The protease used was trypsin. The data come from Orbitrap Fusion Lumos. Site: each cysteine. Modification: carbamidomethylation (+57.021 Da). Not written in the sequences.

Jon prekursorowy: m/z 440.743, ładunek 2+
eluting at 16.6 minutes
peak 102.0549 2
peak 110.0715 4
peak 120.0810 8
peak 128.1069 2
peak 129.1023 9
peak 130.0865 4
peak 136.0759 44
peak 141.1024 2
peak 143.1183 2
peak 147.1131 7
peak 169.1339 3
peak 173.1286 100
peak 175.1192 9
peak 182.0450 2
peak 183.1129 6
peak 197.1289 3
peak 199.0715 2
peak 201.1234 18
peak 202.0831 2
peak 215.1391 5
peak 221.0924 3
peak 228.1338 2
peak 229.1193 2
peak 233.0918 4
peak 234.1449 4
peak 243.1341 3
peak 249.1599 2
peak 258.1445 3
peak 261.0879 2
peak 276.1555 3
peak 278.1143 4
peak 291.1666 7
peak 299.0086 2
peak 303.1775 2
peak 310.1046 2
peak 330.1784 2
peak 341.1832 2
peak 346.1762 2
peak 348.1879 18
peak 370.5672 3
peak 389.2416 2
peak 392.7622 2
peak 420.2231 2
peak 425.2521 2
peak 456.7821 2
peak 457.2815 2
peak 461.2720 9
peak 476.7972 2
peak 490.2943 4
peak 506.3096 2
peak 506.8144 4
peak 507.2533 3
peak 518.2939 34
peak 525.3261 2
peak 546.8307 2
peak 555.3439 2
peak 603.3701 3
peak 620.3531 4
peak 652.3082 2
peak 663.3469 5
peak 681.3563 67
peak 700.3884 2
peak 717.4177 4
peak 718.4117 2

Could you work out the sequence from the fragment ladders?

The 2+ precursor ion, m/z 440.743, has neutral mass 879.471 Da.

y series read C-terminus first; origin at water plus a proton (19.018):
y1 147.1131: +128.0953 = K
y2 276.1555: +129.0424 = E
y3 389.2416: +113.0861 = L/I
y4 490.2943: +101.0527 = T
y5 603.3701: +113.0758 = L/I
y6 717.4177: +114.0476 = N
The whole peptide (MH+) lies 163.06 above the last y ion, matching Y

Match: YNITLEK, calculated mass 879.470 Da. Note that the steps do not separate L from I.

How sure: secure, 99%
Assigned peaks:
  102.0549 immonium E
  129.1023 y1-H2O
  130.0865 y1-NH3
  136.0759 immonium Y
  147.1131 y1
  258.1445 y2-H2O
  261.0879 b2-NH3
  276.1555 y2
  278.1143 b2
  389.2416 y3
  490.2943 y4
  603.3701 y5
  700.3884 y6-NH3
  717.4177 y6
Further peaks fit a co-eluting peptide: SLYGLGGSK, charge 2, m/z 441.24; its peaks: b2 201.1234, y2 234.1449, y3 291.1666, y4 348.1879, y5 461.2720, y6 518.2939, y7 681.3563